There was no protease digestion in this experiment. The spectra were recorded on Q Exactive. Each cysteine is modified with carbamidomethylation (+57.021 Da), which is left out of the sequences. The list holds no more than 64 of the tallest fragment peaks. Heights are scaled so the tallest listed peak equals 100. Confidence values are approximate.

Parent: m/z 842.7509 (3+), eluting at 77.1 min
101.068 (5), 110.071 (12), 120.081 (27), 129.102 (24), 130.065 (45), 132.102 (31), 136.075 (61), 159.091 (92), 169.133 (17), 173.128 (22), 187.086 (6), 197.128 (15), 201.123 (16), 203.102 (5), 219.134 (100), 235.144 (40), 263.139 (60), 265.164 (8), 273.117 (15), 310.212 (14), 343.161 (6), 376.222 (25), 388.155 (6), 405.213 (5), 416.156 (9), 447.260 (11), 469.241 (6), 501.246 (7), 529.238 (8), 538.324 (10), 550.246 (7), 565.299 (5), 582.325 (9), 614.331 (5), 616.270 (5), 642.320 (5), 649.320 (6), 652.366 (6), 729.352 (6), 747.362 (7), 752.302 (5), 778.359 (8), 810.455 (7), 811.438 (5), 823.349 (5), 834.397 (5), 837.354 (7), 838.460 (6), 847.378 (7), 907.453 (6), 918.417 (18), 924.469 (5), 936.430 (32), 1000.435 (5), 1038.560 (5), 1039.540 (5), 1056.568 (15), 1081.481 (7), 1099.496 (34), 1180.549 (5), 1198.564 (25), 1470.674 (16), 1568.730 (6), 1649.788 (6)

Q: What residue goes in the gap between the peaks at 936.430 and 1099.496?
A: A residue mass of 163.063, that of tyrosine (Y), matches the observed gap of 163.066.

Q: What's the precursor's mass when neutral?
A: The neutral mass is 2525.231 Da, from (m/z − 1.00728) × 3.

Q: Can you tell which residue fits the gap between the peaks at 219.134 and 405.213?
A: The observed gap, 186.079, agrees with the residue mass of tryptophan (W), 186.079.

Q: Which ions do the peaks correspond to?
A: 132.10 (y1); 136.08 (imm(Y)); 159.09 (imm(W)); 169.13 (int. PV-CO); 197.13 (int. PV); 201.12 (y2-H2O); 219.13 (y2); 235.14 (a2); 263.14 (b2); 273.12 (int. TGN); 310.21 (int. PVI); 343.16 (int. IDGG); 376.22 (b3); 405.21 (y3); 416.16 (int. DGGW); 447.26 (b4); 501.25 (y5-H2O); 538.32 (int. PVIID); 616.27 (y6-H2O); 649.32 (b6); 729.35 (y7-H2O); 747.36 (y7); 778.36 (b7); 847.38 (b8-H2O); 918.42 (b9-H2O); 936.43 (b9); 1038.56 (y10-H2O); 1056.57 (y10); 1081.48 (b10-H2O); 1099.50 (b10); 1180.55 (b11-H2O); 1198.56 (b11); 1470.67 (b14)

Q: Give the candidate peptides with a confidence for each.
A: {"VYLASDESAYVTGNPVIIDGGWSL": 0.99}

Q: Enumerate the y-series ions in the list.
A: y1, y2, y3, y7 and y10.